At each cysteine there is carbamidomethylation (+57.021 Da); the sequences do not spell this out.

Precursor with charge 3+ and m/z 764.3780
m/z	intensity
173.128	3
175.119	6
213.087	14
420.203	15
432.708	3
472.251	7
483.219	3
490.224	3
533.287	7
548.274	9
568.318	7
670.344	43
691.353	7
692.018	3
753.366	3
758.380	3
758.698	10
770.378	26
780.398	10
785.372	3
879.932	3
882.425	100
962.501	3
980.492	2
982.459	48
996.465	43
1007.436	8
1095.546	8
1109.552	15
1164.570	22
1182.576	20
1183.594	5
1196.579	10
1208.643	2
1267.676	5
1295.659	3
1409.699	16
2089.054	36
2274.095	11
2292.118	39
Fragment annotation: 175.12 is y1; 420.20 is y4; 533.29 is y5; 670.34 is y6; 785.37 is y7; 882.43 is y8; 996.47 is y9; 1109.55 is y10; 1196.58 is y11; 2089.05 is y19; 472.25 is b4; 770.38 is b7; 982.46 is b9; 1095.55 is b10; 548.27 is b10++; 1182.58 is b11; 1295.66 is b12; 1409.70 is b13; 879.93 is b16++; 432.71 is y8-H2O++; 490.22 is y9-NH3++; 483.22 is b9-NH3++; 1164.57 is b11-H2O; 758.38 is parent-H2O+++; 758.70 is parent-NH3+++; 213.09 is PD internal
Candidates, best first:
  SDLRPSNPDLSLNPDHIGGMR (99%)
Calculated mass: 2290.1124 Da | Precursor mass error: -0.1 ppm | Explained intensity: 82% | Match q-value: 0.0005 | Species: Nematostella vectensis | Observed mass: 2290.112 Da

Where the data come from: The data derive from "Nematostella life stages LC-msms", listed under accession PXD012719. Taxon: Nematostella vectensis. Digestion: trypsin. Which instrument? Q Exactive. Note that fragments of known charge are reported as if singly charged.